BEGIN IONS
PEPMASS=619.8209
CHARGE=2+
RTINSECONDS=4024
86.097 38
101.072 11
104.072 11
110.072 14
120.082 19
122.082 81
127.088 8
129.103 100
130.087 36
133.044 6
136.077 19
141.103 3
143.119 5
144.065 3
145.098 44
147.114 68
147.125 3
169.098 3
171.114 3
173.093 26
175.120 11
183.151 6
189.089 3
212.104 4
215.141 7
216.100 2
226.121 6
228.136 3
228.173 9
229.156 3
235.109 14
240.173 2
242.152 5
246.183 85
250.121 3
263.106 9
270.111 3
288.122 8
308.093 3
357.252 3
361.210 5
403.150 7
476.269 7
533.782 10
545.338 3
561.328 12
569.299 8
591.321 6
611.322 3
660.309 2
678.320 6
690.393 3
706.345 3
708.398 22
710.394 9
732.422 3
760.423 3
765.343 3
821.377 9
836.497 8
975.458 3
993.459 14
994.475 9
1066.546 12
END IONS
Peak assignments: imm L/I at 86.097, imm F at 120.082, y1-H2O at 129.103, y1-NH3 at 130.087, a2 at 145.098, y1 at 147.114, b2 at 173.093, y2-H2O at 228.173, y2-NH3 at 229.156, internal FS at 235.109, y2 at 246.183, b3-H2O at 270.111, b3 at 288.122, y3 at 361.210, b4 at 403.150, y8++ at 476.269, y9++ at 533.782, y5 at 561.328, y10++ at 569.299, b6-H2O at 660.309, b6 at 678.320, y6-H2O at 690.393, y6 at 708.398, b7 at 765.343, y7 at 836.497, b9-H2O at 975.458, b9 at 993.459, y9 at 1066.546
Match: TADDKFSLDVK
Confidence: 99%
Modified residues: none
Matched intensity: 67%
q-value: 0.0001
From protein: Hemelipoglycoprotein, putative (IscW_ISCW012423, B7QGE2)
Position in protein: 670-680
Organism: Ixodes scapularis

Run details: The study's record names Ixodes scapularis and Oryctolagus cuniculus. The sample: extract: urea protein extract, trypsin digest. The protein sample was treated with trypsin for digestion. Source instrument: Q Exactive HF.